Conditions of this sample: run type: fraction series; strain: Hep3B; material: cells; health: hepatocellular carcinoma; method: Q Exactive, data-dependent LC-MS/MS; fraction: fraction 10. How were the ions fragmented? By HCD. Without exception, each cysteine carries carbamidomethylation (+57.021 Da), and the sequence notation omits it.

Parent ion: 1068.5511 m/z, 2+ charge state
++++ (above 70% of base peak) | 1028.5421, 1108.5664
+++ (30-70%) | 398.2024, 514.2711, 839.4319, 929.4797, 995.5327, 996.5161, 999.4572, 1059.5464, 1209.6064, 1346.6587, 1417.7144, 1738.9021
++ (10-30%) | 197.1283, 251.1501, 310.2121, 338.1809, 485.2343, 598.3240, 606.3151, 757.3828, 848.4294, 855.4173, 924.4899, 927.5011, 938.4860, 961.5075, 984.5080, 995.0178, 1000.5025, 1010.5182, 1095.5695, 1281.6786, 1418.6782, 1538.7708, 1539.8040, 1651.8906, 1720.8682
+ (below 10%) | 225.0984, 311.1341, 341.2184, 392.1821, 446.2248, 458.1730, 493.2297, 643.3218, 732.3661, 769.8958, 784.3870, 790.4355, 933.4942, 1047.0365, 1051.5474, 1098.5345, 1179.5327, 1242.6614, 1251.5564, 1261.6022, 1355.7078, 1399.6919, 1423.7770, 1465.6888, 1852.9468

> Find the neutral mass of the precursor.
Applying (m/z − 1.00728) × 2 yields 2135.088 Da.

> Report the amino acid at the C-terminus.
E, that is, glutamate.

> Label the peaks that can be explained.
* 197.1283 = b2-H2O
* 225.0984 = int(SH)
* 251.1501 = int(HI)
* 310.2121 = b3-H2O
* 338.1809 = int(LSH)
* 392.1821 = int(LYD)
* 398.2024 = y3
* 485.2343 = y4
* 493.2297 = int(TLYD)
* 598.3240 = y5
* 606.3151 = b5
* 769.8958 = b15^2+
* 784.3870 = y7
* 790.4355 = b7
* 855.4173 = y8
* 927.5011 = b8
* 929.4797 = b18-H2O^2+
* 938.4860 = b18^2+
* 995.0178 = b19^2+
* 1010.5182 = b9-H2O
* 1028.5421 = b9
* 1059.5464 = prec-H2O^2+
* 1108.5664 = y11
* 1209.6064 = y12
* 1281.6786 = b12
* 1346.6587 = y13
* 1399.6919 = y14-H2O
* 1417.7144 = y14
* 1423.7770 = b14
* 1538.7708 = b15
* 1651.8906 = b16
* 1720.8682 = b17-H2O
* 1738.9021 = b17

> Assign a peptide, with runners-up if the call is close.
LTLYDIAHTPGVAADLSHIE
ID confidence: firm